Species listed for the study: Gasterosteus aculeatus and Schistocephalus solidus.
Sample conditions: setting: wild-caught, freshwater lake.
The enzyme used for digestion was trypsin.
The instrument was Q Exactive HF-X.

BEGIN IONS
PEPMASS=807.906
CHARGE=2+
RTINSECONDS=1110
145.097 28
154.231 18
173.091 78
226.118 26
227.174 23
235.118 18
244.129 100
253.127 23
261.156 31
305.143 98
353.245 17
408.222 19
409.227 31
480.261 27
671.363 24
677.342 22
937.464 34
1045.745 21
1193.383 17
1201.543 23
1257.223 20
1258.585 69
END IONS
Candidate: TAALGTYEHYVRPH
Probability: 99%
Could also be: none
Modifications: none | Formula: C73H107N21O21 | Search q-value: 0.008 | Protein: Apolipoprotein A-II (A0AAQ4Q1C4) | Protein's organism: Gasterosteus aculeatus | Neutral mass: 1613.797 Da | Cleavage: one end was not made by the enzyme | Order not shown by the fragments: T1-A2, G5-Y7, E8-H9, Y10-V11, P13-H14
Peak assignments:
- y2, 253.127
- y3, 409.227
- y5, 671.363
- y7, 937.464
- y10, 1258.585
- b2, 173.091
- b3, 244.129
- y2-H2O, 235.118
- y11-H2O(2+), 677.342
- b3-H2O, 226.118
- a2, 145.097